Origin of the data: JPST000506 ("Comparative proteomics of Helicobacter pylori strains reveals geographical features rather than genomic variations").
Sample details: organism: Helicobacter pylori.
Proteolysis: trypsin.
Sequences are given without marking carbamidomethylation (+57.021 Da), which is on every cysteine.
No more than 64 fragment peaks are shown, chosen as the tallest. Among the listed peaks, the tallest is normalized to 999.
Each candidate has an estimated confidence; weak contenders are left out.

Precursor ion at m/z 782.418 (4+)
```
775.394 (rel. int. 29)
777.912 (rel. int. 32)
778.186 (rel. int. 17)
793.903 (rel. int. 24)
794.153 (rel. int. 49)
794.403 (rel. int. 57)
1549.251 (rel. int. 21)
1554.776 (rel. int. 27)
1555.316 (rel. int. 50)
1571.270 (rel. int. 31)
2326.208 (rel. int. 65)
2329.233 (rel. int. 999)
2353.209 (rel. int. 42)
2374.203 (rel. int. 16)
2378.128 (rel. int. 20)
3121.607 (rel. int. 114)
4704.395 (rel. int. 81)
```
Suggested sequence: TEIQPTQVIDGPFAGGKDTVVNIDRINTK (0.60)
Observed mass: 3125.643 Da
Peak annotations:
```
775.394 (rel. int. 29) (?)
777.912 (rel. int. 32) (prec-H2O^4)
778.186 (rel. int. 17) (prec-NH3^4)
793.903 (rel. int. 24) (?)
794.153 (rel. int. 49) (?)
794.403 (rel. int. 57) (?)
1549.251 (rel. int. 21) (?)
1554.776 (rel. int. 27) (b15)
1555.316 (rel. int. 50) (?)
1571.270 (rel. int. 31) (?)
2326.208 (rel. int. 65) (?)
2329.233 (rel. int. 999) (y22)
2353.209 (rel. int. 42) (?)
2374.203 (rel. int. 16) (?)
2378.128 (rel. int. 20) (?)
3121.607 (rel. int. 114) (?)
4704.395 (rel. int. 81) (?)
```